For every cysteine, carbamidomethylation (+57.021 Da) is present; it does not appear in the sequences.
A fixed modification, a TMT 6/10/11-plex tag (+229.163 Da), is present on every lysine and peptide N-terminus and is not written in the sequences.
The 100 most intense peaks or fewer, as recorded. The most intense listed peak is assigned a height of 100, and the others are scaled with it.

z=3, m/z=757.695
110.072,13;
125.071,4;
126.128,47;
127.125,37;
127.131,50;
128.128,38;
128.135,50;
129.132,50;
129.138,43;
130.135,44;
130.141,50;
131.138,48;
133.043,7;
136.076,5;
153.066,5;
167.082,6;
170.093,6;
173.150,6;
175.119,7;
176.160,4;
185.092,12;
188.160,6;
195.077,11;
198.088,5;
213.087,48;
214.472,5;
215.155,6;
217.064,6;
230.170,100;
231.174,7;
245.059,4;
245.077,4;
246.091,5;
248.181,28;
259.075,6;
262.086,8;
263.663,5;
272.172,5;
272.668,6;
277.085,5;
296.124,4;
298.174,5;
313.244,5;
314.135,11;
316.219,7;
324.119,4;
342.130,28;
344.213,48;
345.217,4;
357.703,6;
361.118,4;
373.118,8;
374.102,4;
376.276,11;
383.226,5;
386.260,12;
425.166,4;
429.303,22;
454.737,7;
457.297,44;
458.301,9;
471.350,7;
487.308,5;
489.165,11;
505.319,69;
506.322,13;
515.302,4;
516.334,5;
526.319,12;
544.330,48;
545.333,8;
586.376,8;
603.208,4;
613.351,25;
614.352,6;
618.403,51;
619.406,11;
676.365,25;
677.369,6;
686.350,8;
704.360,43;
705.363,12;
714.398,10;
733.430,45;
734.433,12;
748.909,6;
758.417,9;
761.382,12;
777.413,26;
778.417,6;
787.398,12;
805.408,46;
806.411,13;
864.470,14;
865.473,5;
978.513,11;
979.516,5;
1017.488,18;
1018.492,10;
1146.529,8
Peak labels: 126.128 is reporter ion | 127.125 is reporter ion | 127.131 is reporter ion | 128.128 is reporter ion | 128.135 is reporter ion | 129.132 is reporter ion | 129.138 is reporter ion | 130.135 is reporter ion | 130.141 is reporter ion | 131.138 is reporter ion | 133.043 is immonium C(cam) | 185.092 is internal PD-CO | 213.087 is internal PD | 230.170 is intact tag | 231.174 is intact tag isotope | 245.077 is internal DE | 246.091 is internal NM | 259.075 is internal EM(+15.99)-H2O | 262.086 is internal CT | 277.085 is internal EM(+15.99) | 296.124 is internal TPD-H2O | 314.135 is internal TPD | 316.219 is a1 | 324.119 is internal PDE-H2O | 342.130 is internal PDE | 344.213 is b1 | 345.217 is b1 isotope | 361.118 is internal NMD | 429.303 is a2 | 457.297 is b2 | 458.301 is b2 isotope | 471.350 is internal IK | 487.308 is y2-H2O | 489.165 is internal PDEM(+15.99) | 505.319 is y2 | 506.322 is y2 isotope | 516.334 is a3 | 526.319 is b3-H2O | 544.330 is b3 | 545.333 is b3 isotope | 586.376 is internal DIK | 603.208 is internal PDEM(+15.99)N | 618.403 is y3 | 619.406 is y3 isotope | 676.365 is a4 | 677.369 is a4 isotope | 686.350 is b4-H2O | 704.360 is b4 | 705.363 is b4 isotope | 733.430 is y4 | 734.433 is y4 isotope | 777.413 is a5 | 778.417 is a5 isotope | 787.398 is b5-H2O | 805.408 is b5 | 806.411 is b5 isotope | 864.470 is y5 | 865.473 is y5 isotope | 978.513 is y6 | 979.516 is y6 isotope | 1017.488 is b7 | 1018.492 is b7 isotope | 1146.529 is b8
Possible peptides:
1) NISCTPDEM(+15.99)NMDIKE (prob. 99%)
Intensity explained: 84% | Bonds covered: 12 of 14 | Species: Plasmodium falciparum | Neutral mass: 2270.063 Da | Residues the ladder does not order: P6-D7, K14-E15

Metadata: Sample: Plasmodium falciparum. Live parasite cells treated with SC83288 dose series or DMSO, heat challenged, soluble proteins digested, TMT labelled (DMSO TMT131, highest dose TMT126), pooled, high-pH reversed-phase fractionated into 20 fractions, analysed on Q Exactive. Conditions of this sample: run type: fraction series; material: live cells; treatment: SC83288 dose series and vehicle (DMSO); thermal challenge temperature: 37 °C; TMT channels: 10-point SC83288 concentration range and DMSO; fraction: 8. The protein sample was treated with trypsin for digestion. For these measurements the instrument was Q Exactive and fragmentation was done by HCD.